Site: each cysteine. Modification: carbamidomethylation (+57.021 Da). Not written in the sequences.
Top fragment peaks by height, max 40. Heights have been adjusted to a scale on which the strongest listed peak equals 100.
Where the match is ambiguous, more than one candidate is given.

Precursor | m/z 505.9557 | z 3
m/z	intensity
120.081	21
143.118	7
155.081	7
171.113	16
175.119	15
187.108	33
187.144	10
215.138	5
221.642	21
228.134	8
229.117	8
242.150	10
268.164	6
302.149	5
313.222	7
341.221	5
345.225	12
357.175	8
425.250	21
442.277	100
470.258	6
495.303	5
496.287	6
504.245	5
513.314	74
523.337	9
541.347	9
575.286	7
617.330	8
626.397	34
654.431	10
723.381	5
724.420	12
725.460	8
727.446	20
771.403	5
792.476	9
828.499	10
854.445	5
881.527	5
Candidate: IGAVEFATTIAPGLR (near certain, 99%)
PTMs: none | Elemental formula: C69H114N18O20 | Calculated mass: 1514.8457 Da | Share of listed intensity explained: 79% | Backbone bonds with an ion: 12 of 14 | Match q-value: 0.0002 | Organism: Mycobacterium tuberculosis | Precursor neutral mass: 1514.845 Da | Order not fixed by the main ion series: I1-G2, G13-L14
Identified fragments: 120.081 -> imm. F | 143.118 -> a2 | 155.081 -> int PG | 171.113 -> b2 | 175.119 -> y1 | 187.144 -> int TI-28 | 215.138 -> int TI | 221.642 -> y4^2 | 228.134 -> int GAV | 229.117 -> int VE | 242.150 -> b3 | 268.164 -> int PGL | 313.222 -> a4 | 341.221 -> b4 | 345.225 -> y3 | 357.175 -> int GAVE | 425.250 -> y4-17 | 442.277 -> y4 | 470.258 -> b5 | 496.287 -> y5-17 | 513.314 -> y5 | 617.330 -> b6 | 626.397 -> y6 | 727.446 -> y7 | 771.403 -> b8-18 | 828.499 -> y8 | 881.527 -> y9-18

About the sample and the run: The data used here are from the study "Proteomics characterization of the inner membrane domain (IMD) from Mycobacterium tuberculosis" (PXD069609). Sample: Mycobacterium tuberculosis TBR27. Conditions of this sample: material: inner membrane domain fraction; medium: Middlebrook 7H9 with OADC. The proteins underwent trypsin digestion. Analysis was carried out on Q Exactive.